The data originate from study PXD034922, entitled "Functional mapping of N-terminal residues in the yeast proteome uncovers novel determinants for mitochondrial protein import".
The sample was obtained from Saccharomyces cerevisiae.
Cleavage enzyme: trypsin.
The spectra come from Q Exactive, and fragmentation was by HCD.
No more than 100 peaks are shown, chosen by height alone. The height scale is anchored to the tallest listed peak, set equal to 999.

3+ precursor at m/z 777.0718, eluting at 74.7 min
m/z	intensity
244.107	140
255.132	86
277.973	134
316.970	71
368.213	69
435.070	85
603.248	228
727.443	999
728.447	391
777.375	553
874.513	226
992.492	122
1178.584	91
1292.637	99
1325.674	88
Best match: (+26)-VELVHTTEGWNYFPIQTLR [less likely, 35%]
Identified fragments: 727.443 = y(6), 874.513 = y(7), 255.132 = b(2), 368.213 = b(3), 992.492 = b(9), 1178.584 = b(10), 1292.637 = b(11), 244.107 = int(GW), 728.447 = y(6) 13C